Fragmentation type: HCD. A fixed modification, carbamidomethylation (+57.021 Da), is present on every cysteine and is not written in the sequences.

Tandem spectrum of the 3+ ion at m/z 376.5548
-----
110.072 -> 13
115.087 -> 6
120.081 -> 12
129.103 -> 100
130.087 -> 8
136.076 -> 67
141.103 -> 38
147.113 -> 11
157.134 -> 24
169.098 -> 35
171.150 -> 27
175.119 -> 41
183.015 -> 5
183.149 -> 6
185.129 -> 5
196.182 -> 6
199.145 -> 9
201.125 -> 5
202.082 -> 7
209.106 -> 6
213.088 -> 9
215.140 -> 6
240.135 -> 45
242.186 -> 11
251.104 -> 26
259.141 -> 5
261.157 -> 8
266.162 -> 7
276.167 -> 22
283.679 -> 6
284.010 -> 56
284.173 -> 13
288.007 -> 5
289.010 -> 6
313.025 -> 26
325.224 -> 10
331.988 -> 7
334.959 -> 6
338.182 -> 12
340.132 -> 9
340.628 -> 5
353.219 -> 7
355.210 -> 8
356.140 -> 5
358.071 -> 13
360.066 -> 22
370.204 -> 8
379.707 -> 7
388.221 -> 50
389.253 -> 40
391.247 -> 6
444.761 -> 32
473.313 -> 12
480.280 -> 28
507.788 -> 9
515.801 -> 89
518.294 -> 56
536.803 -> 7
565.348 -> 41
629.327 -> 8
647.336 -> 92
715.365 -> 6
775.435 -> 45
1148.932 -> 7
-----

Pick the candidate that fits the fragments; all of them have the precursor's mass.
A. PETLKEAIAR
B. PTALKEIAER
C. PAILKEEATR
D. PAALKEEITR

D

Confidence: high
Peak labels: 141.10 -> a2, 157.13 -> int AL-CO, 169.10 -> b2, 175.12 -> y1, 185.13 -> int AL, 215.14 -> int IT, 240.14 -> b3, 242.19 -> int LK, 259.14 -> y2-NH3, 276.17 -> y2, 325.22 -> a4, 353.22 -> b4, 370.20 -> b7^2, 379.71 -> y6-NH3^2, 388.22 -> y6^2, 389.25 -> y3, 444.76 -> y7^2, 480.28 -> y8^2, 515.80 -> y9^2, 518.29 -> y4, 629.33 -> y5-H2O, 647.34 -> y5, 775.44 -> y6